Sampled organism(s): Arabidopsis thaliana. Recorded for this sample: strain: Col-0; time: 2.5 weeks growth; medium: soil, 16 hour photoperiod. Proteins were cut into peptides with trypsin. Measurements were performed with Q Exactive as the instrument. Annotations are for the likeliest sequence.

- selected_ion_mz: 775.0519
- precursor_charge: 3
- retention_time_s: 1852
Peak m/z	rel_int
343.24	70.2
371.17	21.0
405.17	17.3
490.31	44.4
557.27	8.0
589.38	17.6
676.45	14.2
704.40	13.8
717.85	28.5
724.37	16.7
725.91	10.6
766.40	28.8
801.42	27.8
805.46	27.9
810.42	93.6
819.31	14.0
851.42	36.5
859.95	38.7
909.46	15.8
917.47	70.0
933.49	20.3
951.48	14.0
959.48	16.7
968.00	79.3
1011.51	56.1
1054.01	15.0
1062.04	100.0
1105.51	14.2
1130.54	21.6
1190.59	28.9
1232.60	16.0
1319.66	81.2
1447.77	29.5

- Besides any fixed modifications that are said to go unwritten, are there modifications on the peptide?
  No modifications to list.

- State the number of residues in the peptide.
  Residue count: 21.

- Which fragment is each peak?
  343.24	y(3)
371.17	b(4)-H2O
490.31	y(4)
589.38	y(5)
704.40	y(6)
724.37	y(12)(2+)
766.40	y(13)-NH3(2+)
801.42	y(14)-H2O(2+)
805.46	y(7)
810.42	y(14)(2+)
859.95	y(15)(2+)
917.47	y(16)(2+)
933.49	y(8)
959.48	y(17)-NH3(2+)
968.00	y(17)(2+)
1011.51	y(18)(2+)
1062.04	y(19)(2+)
1190.59	y(10)
1319.66	y(11)
1447.77	y(12)

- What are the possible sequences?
  EATSTDVATKEEQQTDVFPVK (prob. 99%)

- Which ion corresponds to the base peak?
  The signal at m/z 1062.04 corresponds to y(19)(2+), namely the last 19 residues (TSTDVATKEEQQTDVFPVK), charge 2+.

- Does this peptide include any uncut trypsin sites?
  1, namely after K10.

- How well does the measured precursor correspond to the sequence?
  The theoretical m/z is 775.0482, which gives an error of +4.8 ppm.